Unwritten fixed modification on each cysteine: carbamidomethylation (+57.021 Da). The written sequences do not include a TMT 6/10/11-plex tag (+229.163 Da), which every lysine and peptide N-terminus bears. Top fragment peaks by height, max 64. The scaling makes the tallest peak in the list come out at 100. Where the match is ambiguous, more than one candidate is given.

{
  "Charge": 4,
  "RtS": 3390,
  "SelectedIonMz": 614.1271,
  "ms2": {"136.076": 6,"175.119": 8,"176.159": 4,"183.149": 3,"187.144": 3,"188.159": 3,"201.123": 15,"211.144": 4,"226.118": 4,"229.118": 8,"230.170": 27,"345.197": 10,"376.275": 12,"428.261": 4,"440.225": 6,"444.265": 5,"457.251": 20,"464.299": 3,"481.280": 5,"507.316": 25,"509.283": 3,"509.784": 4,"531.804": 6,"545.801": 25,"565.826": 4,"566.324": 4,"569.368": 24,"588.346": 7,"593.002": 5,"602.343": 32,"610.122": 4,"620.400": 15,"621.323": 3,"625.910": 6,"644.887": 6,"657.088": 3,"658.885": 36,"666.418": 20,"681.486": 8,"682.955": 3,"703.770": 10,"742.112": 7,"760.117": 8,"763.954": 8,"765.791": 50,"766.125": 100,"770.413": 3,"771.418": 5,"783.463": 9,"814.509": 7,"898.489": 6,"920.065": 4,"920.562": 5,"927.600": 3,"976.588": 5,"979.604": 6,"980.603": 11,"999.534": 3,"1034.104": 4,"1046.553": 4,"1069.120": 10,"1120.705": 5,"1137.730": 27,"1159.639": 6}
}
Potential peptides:
1. DVCKELLPLIKPQGR - confident
Modified residues: only the fixed ones
Chemical formula: C102[13C]12H196N25[15N]3O28S
Theoretical neutral mass: 2452.4808 Da
Explained intensity: 42%
Bonds covered: 10 of 14
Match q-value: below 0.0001
From protein: Carbonyl reductase [NADPH] 1 (Cbr1, P48758)
Residues the ladder does not order: C3-K4, P8-L9, P12-G14
Explained peaks: y1 = 175.12; tag ion = 230.17; b1 = 345.20; y4-NH3 = 440.23; b2 = 444.27; y4 = 457.25; y6++ = 464.30; b4++ = 481.28; b5++ = 545.80; y8++ = 569.37; b6++ = 602.34; y9++ = 625.91; b7++ = 658.89; b11+++ = 666.42; int PLIK = 681.49; y14+++ = 703.77; b9++ = 763.95; y5 = 814.51; y6 = 927.60; y8-NH3 = 1120.71; y8 = 1137.73

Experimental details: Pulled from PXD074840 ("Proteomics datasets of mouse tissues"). The sample was sourced from Mus musculus. Sample details: strain: C57BL/6N; sex: male and female mixed in TMT set. Enzyme: trypsin. The spectra come from Orbitrap Exploris 240, and fragmentation was by HCD.